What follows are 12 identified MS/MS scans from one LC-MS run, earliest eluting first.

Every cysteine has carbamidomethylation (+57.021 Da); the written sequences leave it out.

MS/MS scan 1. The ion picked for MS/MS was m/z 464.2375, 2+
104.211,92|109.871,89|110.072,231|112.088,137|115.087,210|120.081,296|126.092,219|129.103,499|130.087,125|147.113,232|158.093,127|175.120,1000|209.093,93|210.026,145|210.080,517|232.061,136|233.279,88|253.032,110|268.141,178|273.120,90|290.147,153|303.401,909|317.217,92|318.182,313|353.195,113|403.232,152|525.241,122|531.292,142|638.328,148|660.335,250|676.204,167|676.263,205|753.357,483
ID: [-17.0265]-QREQLDR
Posterior probability: 0.99
Lower-ranked matches: none found
Elemental formula: C37H62N14O14 | Matched intensity: 38% | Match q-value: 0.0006
Fragment matches:
104.211,92 [none]|109.871,89 [none]|110.072,231 [none]|112.088,137 [imm(R-NH3)]|115.087,210 [none]|120.081,296 [none]|126.092,219 [none]|129.103,499 [none]|130.087,125 [none]|147.113,232 [none]|158.093,127 [y1-NH3]|175.120,1000 [y1]|209.093,93 [none]|210.026,145 [none]|210.080,517 [none]|232.061,136 [none]|233.279,88 [none]|253.032,110 [none]|268.141,178 [b2]|273.120,90 [y2-NH3]|290.147,153 [y2]|303.401,909 [none]|317.217,92 [none]|318.182,313 [none]|353.195,113 [none]|403.232,152 [y3]|525.241,122 [b4]|531.292,142 [y4]|638.328,148 [b5]|660.335,250 [y5]|676.204,167 [none]|676.263,205 [none]|753.357,483 [b6]

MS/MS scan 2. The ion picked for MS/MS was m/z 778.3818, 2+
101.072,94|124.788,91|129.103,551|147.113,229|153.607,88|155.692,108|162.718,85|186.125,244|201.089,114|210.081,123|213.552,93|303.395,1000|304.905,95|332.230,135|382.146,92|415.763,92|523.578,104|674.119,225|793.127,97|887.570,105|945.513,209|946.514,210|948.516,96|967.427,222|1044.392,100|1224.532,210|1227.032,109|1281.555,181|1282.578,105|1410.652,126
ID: AEQFYRGDQEGKK
Posterior probability: 0.90
Lower-ranked matches: none found
Elemental formula: C67H102N20O23 | Matched intensity: 33% | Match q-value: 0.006 | Protein: 2-oxoglutarate dehydrogenase, mitochondrial (Ogdh1, A8JNU6) | Residues: 384-396
Fragment matches:
101.072,94 [imm(Q)]|124.788,91 [none]|129.103,551 [y1-H2O]|147.113,229 [y1]|153.607,88 [none]|155.692,108 [none]|162.718,85 [none]|186.125,244 [none]|201.089,114 [b2]|210.081,123 [none]|213.552,93 [none]|303.395,1000 [none]|304.905,95 [none]|332.230,135 [y3]|382.146,92 [none]|415.763,92 [none]|523.578,104 [none]|674.119,225 [none]|793.127,97 [none]|887.570,105 [none]|945.513,209 [none]|946.514,210 [none]|948.516,96 [none]|967.427,222 [b8]|1044.392,100 [none]|1224.532,210 [b10]|1227.032,109 [none]|1281.555,181 [b11]|1282.578,105 [none]|1410.652,126 [none]

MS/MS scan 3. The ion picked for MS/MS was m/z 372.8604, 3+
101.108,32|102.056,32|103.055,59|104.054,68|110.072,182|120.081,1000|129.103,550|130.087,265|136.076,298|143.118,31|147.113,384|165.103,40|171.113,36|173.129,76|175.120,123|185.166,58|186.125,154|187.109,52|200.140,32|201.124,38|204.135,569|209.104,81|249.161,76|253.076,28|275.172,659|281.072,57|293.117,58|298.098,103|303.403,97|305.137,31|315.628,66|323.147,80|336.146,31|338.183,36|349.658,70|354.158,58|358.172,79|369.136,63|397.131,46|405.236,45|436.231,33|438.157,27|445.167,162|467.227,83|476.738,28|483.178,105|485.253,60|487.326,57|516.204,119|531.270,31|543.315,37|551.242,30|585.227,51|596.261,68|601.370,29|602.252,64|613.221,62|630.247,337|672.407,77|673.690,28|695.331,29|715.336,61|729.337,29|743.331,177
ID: FCHANIVAGK
Posterior probability: 0.99
Lower-ranked matches: none found
Elemental formula: C49H77N15O13S | Matched intensity: 75% | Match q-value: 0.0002 | Protein: Leucine-rich PPR motif-containing protein, mitochondrial (bsf, Q9VJ86) | Residues: 1177-1186
Fragment matches:
101.108,32 [imm(K)]|102.056,32 [none]|103.055,59 [none]|104.054,68 [none]|110.072,182 [imm(H)]|120.081,1000 [imm(F)]|129.103,550 [y1-H2O]|130.087,265 [y1-NH3]|136.076,298 [none]|143.118,31 [int. VA-CO]|147.113,384 [y1]|165.103,40 [none]|171.113,36 [int. VA]|173.129,76 [none]|175.120,123 [none]|185.166,58 [none]|186.125,154 [y2-H2O]|187.109,52 [y2-NH3]|200.140,32 [none]|201.124,38 [none]|204.135,569 [y2]|209.104,81 [int. HA]|249.161,76 [none]|253.076,28 [none]|275.172,659 [y3]|281.072,57 [none]|293.117,58 [none]|298.098,103 [int. CH]|303.403,97 [none]|305.137,31 [none]|315.628,66 [b5++]|323.147,80 [int. HAN]|336.146,31 [none]|338.183,36 [none]|349.658,70 [none]|354.158,58 [none]|358.172,79 [none]|369.136,63 [int. CHA]|397.131,46 [none]|405.236,45 [y8++]|436.231,33 [int. HANI]|438.157,27 [none]|445.167,162 [b3]|467.227,83 [none]|476.738,28 [y9-NH3++]|483.178,105 [int. CHAN]|485.253,60 [y9++]|487.326,57 [y5]|516.204,119 [b4]|531.270,31 [none]|543.315,37 [none]|551.242,30 [none]|585.227,51 [none]|596.261,68 [none]|601.370,29 [y6]|602.252,64 [a5]|613.221,62 [b5-NH3]|630.247,337 [b5]|672.407,77 [y7]|673.690,28 [none]|695.331,29 [none]|715.336,61 [a6]|729.337,29 [none]|743.331,177 [b6]

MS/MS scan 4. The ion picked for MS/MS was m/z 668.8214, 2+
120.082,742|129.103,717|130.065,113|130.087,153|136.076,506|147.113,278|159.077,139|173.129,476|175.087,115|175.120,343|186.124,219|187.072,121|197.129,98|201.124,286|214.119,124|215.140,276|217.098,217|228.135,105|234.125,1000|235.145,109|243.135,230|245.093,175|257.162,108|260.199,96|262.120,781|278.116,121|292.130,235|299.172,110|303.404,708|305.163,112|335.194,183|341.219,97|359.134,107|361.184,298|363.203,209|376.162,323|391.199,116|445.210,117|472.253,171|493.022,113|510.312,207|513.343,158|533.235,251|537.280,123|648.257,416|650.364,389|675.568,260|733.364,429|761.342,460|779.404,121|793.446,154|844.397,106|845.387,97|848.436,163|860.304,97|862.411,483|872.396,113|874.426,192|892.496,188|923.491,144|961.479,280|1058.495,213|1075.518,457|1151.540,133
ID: NFNVEFNHSTK
Posterior probability: 0.99
Lower-ranked matches: none found
Elemental formula: C59H85N17O19 | Matched intensity: 41% | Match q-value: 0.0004 | Protein: Probable cytochrome P450 12a5, mitochondrial (Cyp12a5, Q9VE01) | Residues: 502-512
Fragment matches:
120.082,742 [imm(F)]|129.103,717 [y1-H2O]|130.065,113 [none]|130.087,153 [y1-NH3]|136.076,506 [none]|147.113,278 [y1]|159.077,139 [none]|173.129,476 [none]|175.087,115 [none]|175.120,343 [none]|186.124,219 [none]|187.072,121 [none]|197.129,98 [none]|201.124,286 [none]|214.119,124 [none]|215.140,276 [none]|217.098,217 [none]|228.135,105 [none]|234.125,1000 [a2]|235.145,109 [none]|243.135,230 [none]|245.093,175 [b2-NH3]|257.162,108 [none]|260.199,96 [none]|262.120,781 [b2]|278.116,121 [none]|292.130,235 [none]|299.172,110 [none]|303.404,708 [none]|305.163,112 [none]|335.194,183 [y3]|341.219,97 [none]|359.134,107 [b3-NH3]|361.184,298 [none]|363.203,209 [none]|376.162,323 [b3]|391.199,116 [none]|445.210,117 [none]|472.253,171 [y4]|493.022,113 [none]|510.312,207 [none]|513.343,158 [none]|533.235,251 [none]|537.280,123 [none]|648.257,416 [none]|650.364,389 [none]|675.568,260 [none]|733.364,429 [y6]|761.342,460 [none]|779.404,121 [none]|793.446,154 [none]|844.397,106 [y7-H2O]|845.387,97 [y7-NH3]|848.436,163 [none]|860.304,97 [none]|862.411,483 [y7]|872.396,113 [none]|874.426,192 [none]|892.496,188 [none]|923.491,144 [none]|961.479,280 [y8]|1058.495,213 [y9-NH3]|1075.518,457 [y9]|1151.540,133 [none]

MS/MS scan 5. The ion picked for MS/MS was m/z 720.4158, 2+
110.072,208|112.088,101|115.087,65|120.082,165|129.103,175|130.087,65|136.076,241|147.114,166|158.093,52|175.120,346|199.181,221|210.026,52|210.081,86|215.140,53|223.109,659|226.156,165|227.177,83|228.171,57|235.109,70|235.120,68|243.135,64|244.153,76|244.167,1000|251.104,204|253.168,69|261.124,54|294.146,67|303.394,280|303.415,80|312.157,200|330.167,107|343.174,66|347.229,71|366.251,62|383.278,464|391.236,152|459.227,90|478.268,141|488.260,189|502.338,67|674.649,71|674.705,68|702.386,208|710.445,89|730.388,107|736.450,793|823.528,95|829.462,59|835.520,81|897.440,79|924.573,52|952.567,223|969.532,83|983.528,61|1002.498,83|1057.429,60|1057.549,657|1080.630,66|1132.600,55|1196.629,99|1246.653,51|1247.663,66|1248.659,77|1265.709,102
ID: LIRPMVLEQGQR
Posterior probability: 0.99
Lower-ranked matches: none found
Elemental formula: C62H110N20O17S | Matched intensity: 31% | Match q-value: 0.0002
Fragment matches:
110.072,208 [none]|112.088,101 [imm(R-NH3)]|115.087,65 [none]|120.082,165 [none]|129.103,175 [none]|130.087,65 [none]|136.076,241 [none]|147.114,166 [none]|158.093,52 [y1-NH3]|175.120,346 [y1]|199.181,221 [a2]|210.026,52 [none]|210.081,86 [none]|215.140,53 [none]|223.109,659 [none]|226.156,165 [none]|227.177,83 [b2]|228.171,57 [none]|235.109,70 [none]|235.120,68 [none]|243.135,64 [none]|244.153,76 [none]|244.167,1000 [none]|251.104,204 [none]|253.168,69 [none]|261.124,54 [none]|294.146,67 [none]|303.394,280 [none]|303.415,80 [none]|312.157,200 [none]|330.167,107 [none]|343.174,66 [y3-NH3]|347.229,71 [none]|366.251,62 [b3-NH3]|383.278,464 [b3]|391.236,152 [none]|459.227,90 [none]|478.268,141 [none]|488.260,189 [y4]|502.338,67 [none]|674.649,71 [none]|674.705,68 [none]|702.386,208 [none]|710.445,89 [b6]|730.388,107 [y6]|736.450,793 [none]|823.528,95 [b7]|829.462,59 [y7]|835.520,81 [none]|897.440,79 [none]|924.573,52 [a8]|952.567,223 [b8]|969.532,83 [none]|983.528,61 [none]|1002.498,83 [none]|1057.429,60 [none]|1057.549,657 [y9]|1080.630,66 [b9]|1132.600,55 [none]|1196.629,99 [y10-NH3]|1246.653,51 [none]|1247.663,66 [none]|1248.659,77 [none]|1265.709,102 [b11]
Likely also present: SYIGMGYHNCHVPHTIIR [z=3] - 251.10 -> b2, 502.34 -> y4, 736.45 -> y6, 835.52 -> y7, 1246.65 -> y10

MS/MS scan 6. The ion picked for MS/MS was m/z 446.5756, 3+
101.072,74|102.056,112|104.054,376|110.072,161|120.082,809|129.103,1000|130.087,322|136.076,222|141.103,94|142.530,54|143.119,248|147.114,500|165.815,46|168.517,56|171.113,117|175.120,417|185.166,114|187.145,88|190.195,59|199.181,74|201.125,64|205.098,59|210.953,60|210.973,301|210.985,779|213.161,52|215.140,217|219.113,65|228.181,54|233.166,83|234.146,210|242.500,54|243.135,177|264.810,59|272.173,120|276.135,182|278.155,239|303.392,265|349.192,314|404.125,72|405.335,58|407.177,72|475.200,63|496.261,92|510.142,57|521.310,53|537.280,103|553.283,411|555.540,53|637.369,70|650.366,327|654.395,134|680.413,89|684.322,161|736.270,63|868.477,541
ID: IKIQGNMGFAMK
Posterior probability: 0.99
Lower-ranked matches: none found
Elemental formula: C59H100N16O15S2 | Matched intensity: 45% | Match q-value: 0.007 | Protein: Sterol carrier protein 2 (ScpX, Q9VJ43) | Residues: 514-525
Fragment matches:
101.072,74 [imm(Q)]|102.056,112 [none]|104.054,376 [imm(M)]|110.072,161 [none]|120.082,809 [imm(F)]|129.103,1000 [y1-H2O]|130.087,322 [y1-NH3]|136.076,222 [none]|141.103,94 [none]|142.530,54 [none]|143.119,248 [none]|147.114,500 [y1]|165.815,46 [none]|168.517,56 [none]|171.113,117 [none]|175.120,417 [none]|185.166,114 [none]|187.145,88 [none]|190.195,59 [none]|199.181,74 [none]|201.125,64 [none]|205.098,59 [none]|210.953,60 [none]|210.973,301 [none]|210.985,779 [none]|213.161,52 [none]|215.140,217 [none]|219.113,65 [none]|228.181,54 [none]|233.166,83 [b4-H2O++]|234.146,210 [none]|242.500,54 [none]|243.135,177 [none]|264.810,59 [none]|272.173,120 [none]|276.135,182 [int. GFA]|278.155,239 [y2]|303.392,265 [none]|349.192,314 [y3]|404.125,72 [none]|405.335,58 [none]|407.177,72 [int. MGFA]|475.200,63 [none]|496.261,92 [y4]|510.142,57 [none]|521.310,53 [none]|537.280,103 [none]|553.283,411 [y5]|555.540,53 [none]|637.369,70 [b6-NH3]|650.366,327 [none]|654.395,134 [b6]|680.413,89 [none]|684.322,161 [y6]|736.270,63 [none]|868.477,541 [none]

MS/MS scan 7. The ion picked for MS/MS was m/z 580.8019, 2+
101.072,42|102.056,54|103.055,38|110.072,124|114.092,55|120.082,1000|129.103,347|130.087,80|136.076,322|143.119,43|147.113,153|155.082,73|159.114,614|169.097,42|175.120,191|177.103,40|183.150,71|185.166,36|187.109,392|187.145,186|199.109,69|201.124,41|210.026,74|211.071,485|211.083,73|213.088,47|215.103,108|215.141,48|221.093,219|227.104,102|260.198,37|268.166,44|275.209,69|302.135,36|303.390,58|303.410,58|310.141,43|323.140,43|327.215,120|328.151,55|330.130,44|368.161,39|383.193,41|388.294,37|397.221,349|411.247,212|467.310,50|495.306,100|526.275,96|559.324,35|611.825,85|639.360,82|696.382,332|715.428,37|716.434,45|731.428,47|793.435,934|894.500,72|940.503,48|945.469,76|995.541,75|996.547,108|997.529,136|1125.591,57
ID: YGFPGLDHVR
Posterior probability: 0.90
Lower-ranked matches: none found
Elemental formula: C54H77N15O14 | Matched intensity: 48% | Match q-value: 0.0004 | Protein: Endonuclease (EndoG, Q7JXB9) | Residues: 79-88
Fragment matches:
101.072,42 [none]|102.056,54 [none]|103.055,38 [none]|110.072,124 [imm(H)]|114.092,55 [none]|120.082,1000 [imm(F)]|129.103,347 [none]|130.087,80 [none]|136.076,322 [imm(Y)]|143.119,43 [none]|147.113,153 [none]|155.082,73 [int. PG]|159.114,614 [none]|169.097,42 [none]|175.120,191 [y1]|177.103,40 [none]|183.150,71 [none]|185.166,36 [none]|187.109,392 [none]|187.145,186 [none]|199.109,69 [none]|201.124,41 [none]|210.026,74 [none]|211.071,485 [none]|211.083,73 [none]|213.088,47 [none]|215.103,108 [none]|215.141,48 [none]|221.093,219 [b2]|227.104,102 [none]|260.198,37 [none]|268.166,44 [int. PGL]|275.209,69 [none]|302.135,36 [none]|303.390,58 [none]|303.410,58 [none]|310.141,43 [none]|323.140,43 [none]|327.215,120 [none]|328.151,55 [none]|330.130,44 [none]|368.161,39 [b3]|383.193,41 [int. PGLD]|388.294,37 [none]|397.221,349 [y7++]|411.247,212 [y3]|467.310,50 [none]|495.306,100 [none]|526.275,96 [y4]|559.324,35 [none]|611.825,85 [none]|639.360,82 [y5]|696.382,332 [y6]|715.428,37 [none]|716.434,45 [none]|731.428,47 [none]|793.435,934 [y7]|894.500,72 [none]|940.503,48 [y8]|945.469,76 [none]|995.541,75 [none]|996.547,108 [none]|997.529,136 [y9]|1125.591,57 [none]

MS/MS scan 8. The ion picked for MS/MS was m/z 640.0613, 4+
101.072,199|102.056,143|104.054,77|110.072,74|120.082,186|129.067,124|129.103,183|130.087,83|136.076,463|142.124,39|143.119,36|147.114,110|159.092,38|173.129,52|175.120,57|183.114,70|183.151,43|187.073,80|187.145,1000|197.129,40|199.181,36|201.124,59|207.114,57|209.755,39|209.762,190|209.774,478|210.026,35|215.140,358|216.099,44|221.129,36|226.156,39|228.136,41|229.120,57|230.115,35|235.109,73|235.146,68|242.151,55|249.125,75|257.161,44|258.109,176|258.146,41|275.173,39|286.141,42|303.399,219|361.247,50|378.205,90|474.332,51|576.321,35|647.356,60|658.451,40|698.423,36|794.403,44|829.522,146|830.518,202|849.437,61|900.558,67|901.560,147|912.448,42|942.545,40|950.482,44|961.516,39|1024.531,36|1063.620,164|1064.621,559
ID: AGEVYSQGNWHQLHTAMAGMLQK
Posterior probability: 0.90
Lower-ranked matches: none found
Elemental formula: C111H169N33O33S2 | Matched intensity: 28% | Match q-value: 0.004 | Protein: 5'-nucleotidase domain-containing protein 1 (Nt5a, Q961B3) | Residues: 391-413
Fragment matches:
101.072,199 [a2]|102.056,143 [imm(E)]|104.054,77 [imm(M)]|110.072,74 [imm(H)]|120.082,186 [none]|129.067,124 [b2]|129.103,183 [y1-H2O]|130.087,83 [y1-NH3]|136.076,463 [imm(Y)]|142.124,39 [none]|143.119,36 [none]|147.114,110 [y1]|159.092,38 [imm(W)]|173.129,52 [none]|175.120,57 [none]|183.114,70 [none]|183.151,43 [none]|187.073,80 [none]|187.145,1000 [none]|197.129,40 [none]|199.181,36 [none]|201.124,59 [none]|207.114,57 [none]|209.755,39 [none]|209.762,190 [none]|209.774,478 [none]|210.026,35 [none]|215.140,358 [none]|216.099,44 [none]|221.129,36 [none]|226.156,39 [none]|228.136,41 [none]|229.120,57 [none]|230.115,35 [a3]|235.109,73 [none]|235.146,68 [none]|242.151,55 [none]|249.125,75 [none]|257.161,44 [y2-H2O]|258.109,176 [b3]|258.146,41 [y2-NH3]|275.173,39 [y2]|286.141,42 [int. GEV]|303.399,219 [none]|361.247,50 [none]|378.205,90 [none]|474.332,51 [none]|576.321,35 [y5]|647.356,60 [y6]|658.451,40 [none]|698.423,36 [none]|794.403,44 [none]|829.522,146 [none]|830.518,202 [none]|849.437,61 [y8]|900.558,67 [none]|901.560,147 [none]|912.448,42 [none]|942.545,40 [none]|950.482,44 [y9]|961.516,39 [none]|1024.531,36 [none]|1063.620,164 [none]|1064.621,559 [none]
Likely also present: TIYAGNAILTLK [z=2] - 215.14 -> b2, 361.25 -> y3, 378.21 -> b3, 474.33 -> y4, 658.45 -> y6, 829.52 -> y8, 900.56 -> y9, 1063.62 -> y10

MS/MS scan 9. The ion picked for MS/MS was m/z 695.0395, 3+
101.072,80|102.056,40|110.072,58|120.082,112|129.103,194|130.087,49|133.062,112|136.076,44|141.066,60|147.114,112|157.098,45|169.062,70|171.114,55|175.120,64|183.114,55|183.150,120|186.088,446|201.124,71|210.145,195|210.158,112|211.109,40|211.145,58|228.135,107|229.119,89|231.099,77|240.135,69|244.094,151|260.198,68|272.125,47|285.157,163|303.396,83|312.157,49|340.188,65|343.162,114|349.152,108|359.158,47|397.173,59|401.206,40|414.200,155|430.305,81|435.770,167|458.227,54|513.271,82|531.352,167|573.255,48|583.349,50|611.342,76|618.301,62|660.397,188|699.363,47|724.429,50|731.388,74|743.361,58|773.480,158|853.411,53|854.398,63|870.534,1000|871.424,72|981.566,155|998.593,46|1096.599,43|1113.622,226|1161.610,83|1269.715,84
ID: ANVEVTEAGVDQPLETGLLK
Posterior probability: 0.99
Lower-ranked matches: none found
Elemental formula: C90H151N23O33 | Matched intensity: 78% | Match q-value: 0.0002 | Protein: Serpin, putative (Spn43Ab, Q9U5W8) | Residues: 337-356
Fragment matches:
101.072,80 [imm(Q)]|102.056,40 [imm(E)]|110.072,58 [none]|120.082,112 [none]|129.103,194 [y1-H2O]|130.087,49 [y1-NH3]|133.062,112 [none]|136.076,44 [none]|141.066,60 [none]|147.114,112 [y1]|157.098,45 [int. GV]|169.062,70 [b2-NH3]|171.114,55 [int. GL]|175.120,64 [none]|183.114,55 [int. VT-H2O]|183.150,120 [int. PL-CO]|186.088,446 [b2]|201.124,71 [int. VT]|210.145,195 [none]|210.158,112 [none]|211.109,40 [int. VE-H2O]|211.145,58 [int. PL]|228.135,107 [int. AGV]|229.119,89 [int. VE]|231.099,77 [int. TE]|240.135,69 [none]|244.094,151 [int. DQ]|260.198,68 [y2]|272.125,47 [int. GVD]|285.157,163 [b3]|303.396,83 [none]|312.157,49 [none]|340.188,65 [int. PLE]|343.162,114 [int. NVE]|349.152,108 [none]|359.158,47 [int. TEAG]|397.173,59 [b4-NH3]|401.206,40 [int. VTEA]|414.200,155 [b4]|430.305,81 [y4]|435.770,167 [y8++]|458.227,54 [none]|513.271,82 [b5]|531.352,167 [y5]|573.255,48 [none]|583.349,50 [none]|611.342,76 [int. PLETGL]|618.301,62 [none]|660.397,188 [y6]|699.363,47 [none]|724.429,50 [none]|731.388,74 [none]|743.361,58 [b7]|773.480,158 [y7]|853.411,53 [b9-H2O]|854.398,63 [b9-NH3]|870.534,1000 [y8]|871.424,72 [b9]|981.566,155 [y9-NH3]|998.593,46 [y9]|1096.599,43 [y10-NH3]|1113.622,226 [y10]|1161.610,83 [none]|1269.715,84 [y12]

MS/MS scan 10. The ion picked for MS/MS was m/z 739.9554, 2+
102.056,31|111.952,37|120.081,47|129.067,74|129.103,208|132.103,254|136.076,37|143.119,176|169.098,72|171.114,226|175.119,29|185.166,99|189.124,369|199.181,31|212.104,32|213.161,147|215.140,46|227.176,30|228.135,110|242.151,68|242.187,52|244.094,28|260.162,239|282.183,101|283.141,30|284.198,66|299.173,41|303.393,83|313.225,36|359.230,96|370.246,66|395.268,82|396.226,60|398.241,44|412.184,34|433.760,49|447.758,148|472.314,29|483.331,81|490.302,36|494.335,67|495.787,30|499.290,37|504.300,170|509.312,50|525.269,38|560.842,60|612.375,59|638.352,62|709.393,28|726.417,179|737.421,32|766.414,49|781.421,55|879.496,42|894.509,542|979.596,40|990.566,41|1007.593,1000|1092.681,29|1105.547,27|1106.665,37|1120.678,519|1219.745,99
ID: IKAAVENPAIIVAGL
Posterior probability: 0.99
Lower-ranked matches: none found
Elemental formula: C68H119N17O19 | Matched intensity: 81% | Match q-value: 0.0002 | Protein: Dihydrolipoyllysine-residue succinyltransferase component of 2-oxoglutarate dehydrogenase complex, mitochondrial (Dlst, Q9VGQ1) | Residues: 454-468
Fragment matches:
102.056,31 [imm(E)]|111.952,37 [none]|120.081,47 [none]|129.067,74 [int. AG]|129.103,208 [none]|132.103,254 [y1]|136.076,37 [none]|143.119,176 [none]|169.098,72 [int. PA]|171.114,226 [y2-H2O]|175.119,29 [none]|185.166,99 [int. IV-CO]|189.124,369 [y2]|199.181,31 [int. II-CO]|212.104,32 [int. NP]|213.161,147 [int. IV]|215.140,46 [none]|227.176,30 [int. II]|228.135,110 [int. VAG]|242.151,68 [y3-H2O]|242.187,52 [b2]|244.094,28 [int. EN]|260.162,239 [y3]|282.183,101 [int. PAI]|283.141,30 [int. NPA]|284.198,66 [int. IVA]|299.173,41 [none]|303.393,83 [none]|313.225,36 [b3]|359.230,96 [y4]|370.246,66 [int. KAAV]|395.268,82 [int. PAII]|396.226,60 [int. NPAI]|398.241,44 [none]|412.184,34 [int. ENPA]|433.760,49 [none]|447.758,148 [b9++]|472.314,29 [y5]|483.331,81 [b5]|490.302,36 [none]|494.335,67 [int. PAIIV]|495.787,30 [b10-NH3++]|499.290,37 [none]|504.300,170 [b10++]|509.312,50 [none]|525.269,38 [none]|560.842,60 [b11++]|612.375,59 [b6]|638.352,62 [none]|709.393,28 [b7-NH3]|726.417,179 [b7]|737.421,32 [none]|766.414,49 [none]|781.421,55 [none]|879.496,42 [none]|894.509,542 [b9]|979.596,40 [a10]|990.566,41 [b10-NH3]|1007.593,1000 [b10]|1092.681,29 [a11]|1105.547,27 [none]|1106.665,37 [none]|1120.678,519 [b11]|1219.745,99 [b12]

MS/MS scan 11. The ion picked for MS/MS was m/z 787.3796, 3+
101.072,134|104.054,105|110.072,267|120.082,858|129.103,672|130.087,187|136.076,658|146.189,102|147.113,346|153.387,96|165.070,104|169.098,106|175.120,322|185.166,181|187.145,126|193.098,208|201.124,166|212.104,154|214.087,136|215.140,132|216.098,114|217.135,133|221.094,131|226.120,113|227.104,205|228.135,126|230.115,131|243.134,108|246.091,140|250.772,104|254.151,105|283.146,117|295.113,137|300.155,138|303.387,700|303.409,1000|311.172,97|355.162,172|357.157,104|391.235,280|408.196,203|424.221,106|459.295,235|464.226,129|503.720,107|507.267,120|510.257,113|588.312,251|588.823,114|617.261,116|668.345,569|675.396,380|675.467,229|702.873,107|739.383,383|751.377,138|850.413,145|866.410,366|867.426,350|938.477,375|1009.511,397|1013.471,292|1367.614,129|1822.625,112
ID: FM[+15.9949]LVLASNTPEQFDYAINDR
Posterior probability: 0.90
Lower-ranked matches: none found
Elemental formula: C105H158N26O34S | Matched intensity: 27% | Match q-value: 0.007 | Protein: ATPase family AAA domain-containing protein 3A homolog (bor, Q9VEX6) | Residues: 453-472
Fragment matches:
101.072,134 [imm(Q)]|104.054,105 [imm(M)]|110.072,267 [none]|120.082,858 [imm(F)]|129.103,672 [none]|130.087,187 [none]|136.076,658 [imm(Y)]|146.189,102 [none]|147.113,346 [none]|153.387,96 [none]|165.070,104 [none]|169.098,106 [none]|175.120,322 [y1]|185.166,181 [none]|187.145,126 [none]|193.098,208 [none]|201.124,166 [none]|212.104,154 [none]|214.087,136 [none]|215.140,132 [none]|216.098,114 [none]|217.135,133 [none]|221.094,131 [none]|226.120,113 [none]|227.104,205 [none]|228.135,126 [none]|230.115,131 [none]|243.134,108 [none]|246.091,140 [none]|250.772,104 [none]|254.151,105 [none]|283.146,117 [none]|295.113,137 [b2]|300.155,138 [none]|303.387,700 [none]|303.409,1000 [none]|311.172,97 [none]|355.162,172 [int. PEQ]|357.157,104 [none]|391.235,280 [none]|408.196,203 [b3]|424.221,106 [none]|459.295,235 [none]|464.226,129 [none]|503.720,107 [none]|507.267,120 [b4]|510.257,113 [none]|588.312,251 [y5]|588.823,114 [none]|617.261,116 [int. PEQFD]|668.345,569 [none]|675.396,380 [none]|675.467,229 [none]|702.873,107 [none]|739.383,383 [none]|751.377,138 [y6]|850.413,145 [none]|866.410,366 [y7]|867.426,350 [none]|938.477,375 [none]|1009.511,397 [none]|1013.471,292 [y8]|1367.614,129 [y11]|1822.625,112 [none]

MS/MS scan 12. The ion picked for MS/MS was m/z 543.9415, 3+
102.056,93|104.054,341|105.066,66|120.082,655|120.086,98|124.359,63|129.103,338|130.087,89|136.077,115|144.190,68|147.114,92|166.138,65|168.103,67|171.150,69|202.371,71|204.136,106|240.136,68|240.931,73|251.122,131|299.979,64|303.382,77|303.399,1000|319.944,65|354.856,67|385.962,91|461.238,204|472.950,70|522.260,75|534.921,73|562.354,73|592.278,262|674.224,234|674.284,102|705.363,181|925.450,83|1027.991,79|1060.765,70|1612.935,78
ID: MFKEIFELMEQGK
Posterior probability: 0.90
Lower-ranked matches: none found
Elemental formula: C74H116N16O21S2 | Matched intensity: 46% | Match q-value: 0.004 | Protein: Enoyl-[acyl-carrier-protein] reductase, mitochondrial (Mecr, Q9V6U9) | Residues: 307-319
Fragment matches:
102.056,93 [imm(E)]|104.054,341 [imm(M)]|105.066,66 [none]|120.082,655 [imm(F)]|120.086,98 [none]|124.359,63 [none]|129.103,338 [y1-H2O]|130.087,89 [y1-NH3]|136.077,115 [none]|144.190,68 [none]|147.114,92 [y1]|166.138,65 [none]|168.103,67 [none]|171.150,69 [none]|202.371,71 [none]|204.136,106 [y2]|240.136,68 [none]|240.931,73 [none]|251.122,131 [a2]|299.979,64 [none]|303.382,77 [none]|303.399,1000 [none]|319.944,65 [none]|354.856,67 [none]|385.962,91 [none]|461.238,204 [y4]|472.950,70 [none]|522.260,75 [none]|534.921,73 [none]|562.354,73 [none]|592.278,262 [y5]|674.224,234 [none]|674.284,102 [none]|705.363,181 [y6]|925.450,83 [b7]|1027.991,79 [none]|1060.765,70 [none]|1612.935,78 [none]

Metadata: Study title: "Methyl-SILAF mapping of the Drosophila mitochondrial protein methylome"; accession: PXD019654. The sample originates from Drosophila melanogaster. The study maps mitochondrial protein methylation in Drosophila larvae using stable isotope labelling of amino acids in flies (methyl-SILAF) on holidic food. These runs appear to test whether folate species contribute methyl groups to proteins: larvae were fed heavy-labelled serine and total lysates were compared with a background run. Protein digestion was performed with trypsin. How were the ions fragmented? By HCD.